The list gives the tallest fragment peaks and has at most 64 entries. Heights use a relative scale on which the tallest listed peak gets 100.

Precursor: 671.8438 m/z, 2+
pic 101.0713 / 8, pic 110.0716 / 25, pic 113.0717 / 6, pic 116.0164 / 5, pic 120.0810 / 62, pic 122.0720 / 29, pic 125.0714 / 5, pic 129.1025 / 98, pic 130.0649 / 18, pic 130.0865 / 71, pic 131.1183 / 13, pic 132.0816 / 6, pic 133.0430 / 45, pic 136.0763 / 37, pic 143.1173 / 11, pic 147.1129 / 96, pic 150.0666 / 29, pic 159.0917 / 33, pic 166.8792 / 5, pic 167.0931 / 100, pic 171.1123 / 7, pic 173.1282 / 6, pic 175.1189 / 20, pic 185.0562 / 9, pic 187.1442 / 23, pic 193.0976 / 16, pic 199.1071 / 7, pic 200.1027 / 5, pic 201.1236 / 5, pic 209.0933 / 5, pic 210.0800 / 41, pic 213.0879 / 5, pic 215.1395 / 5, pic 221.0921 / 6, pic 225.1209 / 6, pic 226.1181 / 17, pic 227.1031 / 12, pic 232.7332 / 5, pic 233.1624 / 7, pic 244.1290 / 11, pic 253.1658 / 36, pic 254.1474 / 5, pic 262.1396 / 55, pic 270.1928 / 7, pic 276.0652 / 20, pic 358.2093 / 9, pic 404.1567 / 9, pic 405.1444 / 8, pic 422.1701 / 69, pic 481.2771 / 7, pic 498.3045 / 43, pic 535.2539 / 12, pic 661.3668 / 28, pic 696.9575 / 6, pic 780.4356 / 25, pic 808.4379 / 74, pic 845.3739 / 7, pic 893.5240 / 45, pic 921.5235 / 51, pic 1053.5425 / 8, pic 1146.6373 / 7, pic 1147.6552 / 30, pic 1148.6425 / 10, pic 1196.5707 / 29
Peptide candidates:
1) IRLDYFIC(+57.02)DK (99%)
Monoisotopic mass: 1341.6751 Da | Error: -1.5 ppm | Backbone bonds with an ion: 7 of 9 | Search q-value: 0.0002 | Precursor neutral mass: 1341.673 Da
Labelled peaks: {"120.0810": "imm F", "129.1025": "y1-H2O", "130.0865": "y1-NH3", "133.0430": "imm C(cam)", "136.0763": "imm Y", "147.1129": "y1", "244.1290": "y2-H2O", "253.1658": "b2-NH3", "262.1396": "y2", "270.1928": "b2", "276.0652": "C(+57.02)D internal", "404.1567": "y3-H2O", "405.1444": "y3-NH3", "422.1701": "y3", "481.2771": "b4-NH3", "498.3045": "b4", "535.2539": "y4", "661.3668": "b5", "780.4356": "a6", "808.4379": "b6", "893.5240": "a7", "921.5235": "b7", "1196.5707": "b9"}

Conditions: Sample: Cupriavidus necator H16. Sample conditions: strain: Re2058/pCB113 (derived from H16); material: promoter pull-down eluate from crude protein extract; medium: mineral salts medium with canola oil and urea; treatment: promoter DNA pull-down. Proteins were cut into peptides with trypsin. Recorded on Q Exactive HF. Processing: isotope clusters collapsed and converted to charge 1; other peaks left as measured.